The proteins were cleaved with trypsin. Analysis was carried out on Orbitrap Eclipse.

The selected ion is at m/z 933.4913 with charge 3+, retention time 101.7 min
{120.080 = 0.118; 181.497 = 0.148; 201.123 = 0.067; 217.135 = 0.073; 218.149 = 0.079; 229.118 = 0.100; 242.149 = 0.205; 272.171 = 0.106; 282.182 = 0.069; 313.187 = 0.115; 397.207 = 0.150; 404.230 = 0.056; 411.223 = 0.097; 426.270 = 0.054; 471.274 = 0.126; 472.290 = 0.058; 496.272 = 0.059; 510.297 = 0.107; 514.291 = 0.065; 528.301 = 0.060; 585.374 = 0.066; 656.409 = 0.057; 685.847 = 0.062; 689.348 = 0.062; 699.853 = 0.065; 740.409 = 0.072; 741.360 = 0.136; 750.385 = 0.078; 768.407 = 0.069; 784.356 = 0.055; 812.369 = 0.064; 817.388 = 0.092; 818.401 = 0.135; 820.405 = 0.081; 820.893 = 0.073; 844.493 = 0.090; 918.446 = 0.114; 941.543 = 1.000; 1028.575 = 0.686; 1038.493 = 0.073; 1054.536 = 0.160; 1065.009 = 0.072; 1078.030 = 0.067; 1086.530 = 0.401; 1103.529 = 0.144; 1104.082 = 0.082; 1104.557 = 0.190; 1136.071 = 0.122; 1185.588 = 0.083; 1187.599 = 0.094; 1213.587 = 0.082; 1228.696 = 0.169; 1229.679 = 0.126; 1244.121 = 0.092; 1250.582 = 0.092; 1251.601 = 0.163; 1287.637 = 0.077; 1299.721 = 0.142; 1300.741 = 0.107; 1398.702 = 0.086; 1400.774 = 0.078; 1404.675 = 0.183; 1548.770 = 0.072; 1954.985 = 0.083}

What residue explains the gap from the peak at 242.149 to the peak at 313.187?
That is a gap of 71.038, so it matches alanine (A) (residue mass 71.037).

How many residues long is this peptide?
Length: 27 residues.

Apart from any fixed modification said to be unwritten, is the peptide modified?
Yes, modified as follows: carbamidomethylation on C7.

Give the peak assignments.
272.171  y2 +PR
472.290  y4 +SL
585.374  y5 +L
656.409  y6 +A
844.493  y8 +ST
941.543  y9 +P
471.274  y9 2+
1028.575  y10 +S
1228.696  y12 +SL
1299.721  y13 +A
1400.774  y14 +T
242.149  b3 +AGL
313.187  b4 +A
426.270  b5 +L
1251.601  b12
1398.702  b13 +F
699.853  b13 2+
1954.985  b19
741.360  b14-H2O 2+
820.405  b16-H2O 2+
820.893  b16-NH3 2+
201.123  SL internal
120.080  imm F

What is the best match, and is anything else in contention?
{"AGLALEC[Carbamidomethyl]LATHNFTASLSPSTALSLPR": "99%"}

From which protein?
Replication factor C subunit 5, putative (TGME49_273950, A0A125YX48), residues 235 to 261.